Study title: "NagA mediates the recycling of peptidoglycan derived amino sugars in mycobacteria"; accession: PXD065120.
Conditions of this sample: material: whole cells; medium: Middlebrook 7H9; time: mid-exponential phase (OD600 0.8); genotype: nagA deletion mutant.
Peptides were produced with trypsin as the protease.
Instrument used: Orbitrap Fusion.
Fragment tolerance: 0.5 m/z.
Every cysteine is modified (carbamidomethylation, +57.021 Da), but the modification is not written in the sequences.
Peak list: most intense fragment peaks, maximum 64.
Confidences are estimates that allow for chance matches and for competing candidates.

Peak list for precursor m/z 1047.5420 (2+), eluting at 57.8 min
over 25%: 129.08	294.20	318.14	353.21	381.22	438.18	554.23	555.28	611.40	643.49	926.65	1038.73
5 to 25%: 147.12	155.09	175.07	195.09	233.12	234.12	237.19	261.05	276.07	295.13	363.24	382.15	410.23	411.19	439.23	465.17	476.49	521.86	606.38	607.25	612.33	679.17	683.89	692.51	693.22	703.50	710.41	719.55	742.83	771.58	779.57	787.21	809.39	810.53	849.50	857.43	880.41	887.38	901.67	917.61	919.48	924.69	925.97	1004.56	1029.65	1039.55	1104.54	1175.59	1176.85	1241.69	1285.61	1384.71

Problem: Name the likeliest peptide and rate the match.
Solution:
1) SGVHGPALSLHNDVVGPYFK | almost certain, 99%

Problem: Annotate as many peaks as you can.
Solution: y1 at 147.12, y2 at 294.20, y4 at 554.23, y5 at 611.40, y6 at 710.41, y7 at 809.39, y8 at 924.69, y10 at 1175.59, y16 2+ at 857.43, y17 2+ at 925.97, b4 at 381.22, b5 at 438.18, b7 at 606.38, b8 at 719.55, b10 at 919.48, b13 at 1285.61, b13 2+ at 643.49, b14 at 1384.71, y1-H2O at 129.08, b4-H2O at 363.24, a4 at 353.21, a5 at 410.23, prec-H2O 2+ at 1038.73, b4 isotope at 382.15, y5 isotope at 612.33

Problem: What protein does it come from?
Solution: Acyl-[acyl-carrier-protein] dehydrogenase MbtN (MSMEI_5062, I7GDP0), residues 81 to 100.

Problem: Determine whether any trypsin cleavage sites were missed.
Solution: Count: 0.

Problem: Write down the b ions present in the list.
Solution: b4, b5, b7, b8, b10, b13 and b14.

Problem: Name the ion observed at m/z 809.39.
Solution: m/z 809.39 represents y7, namely the last 7 residues (VVGPYFK), charge 1+.